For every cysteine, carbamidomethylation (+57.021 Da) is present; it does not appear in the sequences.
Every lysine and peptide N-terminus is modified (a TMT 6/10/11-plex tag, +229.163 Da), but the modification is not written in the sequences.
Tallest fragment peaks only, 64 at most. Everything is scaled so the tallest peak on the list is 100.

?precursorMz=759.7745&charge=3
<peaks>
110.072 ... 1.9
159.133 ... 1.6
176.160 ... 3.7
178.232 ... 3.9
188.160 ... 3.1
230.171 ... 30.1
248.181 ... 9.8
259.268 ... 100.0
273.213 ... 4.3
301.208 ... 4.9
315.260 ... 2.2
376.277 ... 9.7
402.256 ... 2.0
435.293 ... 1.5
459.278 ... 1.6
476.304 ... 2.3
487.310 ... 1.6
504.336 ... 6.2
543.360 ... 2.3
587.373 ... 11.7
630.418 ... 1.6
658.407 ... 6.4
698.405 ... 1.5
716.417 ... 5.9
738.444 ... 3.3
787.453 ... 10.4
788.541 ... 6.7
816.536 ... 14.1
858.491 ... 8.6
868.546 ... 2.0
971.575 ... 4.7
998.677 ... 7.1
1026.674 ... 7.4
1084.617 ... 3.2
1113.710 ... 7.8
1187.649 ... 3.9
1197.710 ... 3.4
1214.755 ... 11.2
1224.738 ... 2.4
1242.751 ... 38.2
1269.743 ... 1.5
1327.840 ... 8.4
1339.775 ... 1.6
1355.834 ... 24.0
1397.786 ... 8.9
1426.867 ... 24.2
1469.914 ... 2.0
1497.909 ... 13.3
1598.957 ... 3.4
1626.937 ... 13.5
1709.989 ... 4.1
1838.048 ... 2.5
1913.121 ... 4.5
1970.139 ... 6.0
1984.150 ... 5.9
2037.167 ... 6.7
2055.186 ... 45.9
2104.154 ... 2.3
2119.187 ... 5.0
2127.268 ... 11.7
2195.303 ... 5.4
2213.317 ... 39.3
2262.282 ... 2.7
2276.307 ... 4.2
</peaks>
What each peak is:
m/z 230.171: tag ion
m/z 273.213: a1+
m/z 301.208: b1+
m/z 376.277: y1+
m/z 402.256: b2+
m/z 459.278: b3+
m/z 487.310: y2-NH3+
m/z 504.336: y2+
m/z 587.373: y3-CH4SO+
m/z 716.417: y4-CH4SO+
m/z 738.444: parent-CH4SO+++
m/z 787.453: y5-CH4SO+
m/z 788.541: a4+
m/z 816.536: b4+
m/z 858.491: y6-CH4SO+
m/z 971.575: y7-CH4SO+
m/z 998.677: a6+
m/z 1026.674: b6+
m/z 1113.710: b7+
m/z 1187.649: y9-CH4SO+
m/z 1214.755: a8+
m/z 1224.738: b8-H2O+
m/z 1242.751: b8+
m/z 1327.840: a9+
m/z 1355.834: b9+
m/z 1397.786: y11-CH4SO+
m/z 1426.867: b10+
m/z 1469.914: a11+
m/z 1497.909: b11+
m/z 1598.957: a12+
m/z 1626.937: b12+
m/z 1709.989: b13-CH4SO+
m/z 1838.048: b14-CH4SO+
m/z 1913.121: y14-CH4SO+
Sequences that fit:
1) ATGKPLSELAAEM(ox)QK (very high)
Modified residues: oxidation on M13 | Bonds covered: 13 of 14 | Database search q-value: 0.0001 | Order taken from the database: P5-L6

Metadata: Organism: Bacillus subtilis PY79. Sample details: strain: PY79; material: mature spores; extract: high pH reversed-phase peptide fraction; fraction: 5. The protease here was trypsin. The data come from Orbitrap Fusion.